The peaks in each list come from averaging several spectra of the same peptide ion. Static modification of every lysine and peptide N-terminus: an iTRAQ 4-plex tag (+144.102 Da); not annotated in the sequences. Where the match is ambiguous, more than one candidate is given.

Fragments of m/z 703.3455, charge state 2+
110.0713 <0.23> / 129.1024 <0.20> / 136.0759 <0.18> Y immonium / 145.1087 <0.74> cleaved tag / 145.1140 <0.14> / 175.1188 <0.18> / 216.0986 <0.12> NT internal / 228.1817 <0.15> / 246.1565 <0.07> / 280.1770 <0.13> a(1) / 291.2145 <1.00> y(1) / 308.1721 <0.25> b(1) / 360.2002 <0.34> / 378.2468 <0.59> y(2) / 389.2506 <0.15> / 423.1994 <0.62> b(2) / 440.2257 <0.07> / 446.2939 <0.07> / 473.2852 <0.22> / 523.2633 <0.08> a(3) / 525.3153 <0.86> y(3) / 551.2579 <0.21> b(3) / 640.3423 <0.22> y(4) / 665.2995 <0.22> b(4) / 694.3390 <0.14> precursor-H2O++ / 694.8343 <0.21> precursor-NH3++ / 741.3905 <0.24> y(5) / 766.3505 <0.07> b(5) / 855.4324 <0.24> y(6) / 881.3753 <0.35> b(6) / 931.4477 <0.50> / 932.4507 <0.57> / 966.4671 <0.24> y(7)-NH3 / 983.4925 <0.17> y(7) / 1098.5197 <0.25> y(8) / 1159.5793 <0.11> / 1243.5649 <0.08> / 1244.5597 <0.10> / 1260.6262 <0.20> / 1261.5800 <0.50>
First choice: YDQNTDFSK (confident, 99%)
Modifications: only the fixed ones
Elemental formula: C56[13C]6H92N14[15N]2O21
Monoisotopic mass: 1404.6765 Da
Backbone bonds with an ion: 8 of 8
Order not fixed by the main ion series: none

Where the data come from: The sample under study is from Plasmodium falciparum. Fragmentation was carried out by HCD.